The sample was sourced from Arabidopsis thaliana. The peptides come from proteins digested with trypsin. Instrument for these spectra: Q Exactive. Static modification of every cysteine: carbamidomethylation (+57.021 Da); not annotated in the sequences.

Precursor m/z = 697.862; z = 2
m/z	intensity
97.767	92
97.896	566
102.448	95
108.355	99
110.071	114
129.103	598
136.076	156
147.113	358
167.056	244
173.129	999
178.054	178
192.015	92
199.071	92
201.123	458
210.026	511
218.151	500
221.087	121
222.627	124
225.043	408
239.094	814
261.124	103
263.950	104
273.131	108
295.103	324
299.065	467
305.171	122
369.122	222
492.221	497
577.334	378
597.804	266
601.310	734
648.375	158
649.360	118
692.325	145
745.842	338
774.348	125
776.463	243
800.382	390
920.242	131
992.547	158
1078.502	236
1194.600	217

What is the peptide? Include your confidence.
SLSDSEKAPYVAK (99%)

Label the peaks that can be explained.
147.113 y1+ | 218.151 y2+ | 577.334 y5+ | 648.375 y6+ | 776.463 y7+ | 992.547 y9+ | 1194.600 y11+ | 597.804 y11++ | 201.123 b2+ | 1078.502 b10+ | 129.103 y1-H2O+ | 800.382 b8-H2O+ | 173.129 a2+ | 136.076 immonium Y

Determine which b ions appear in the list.
b2 and b10.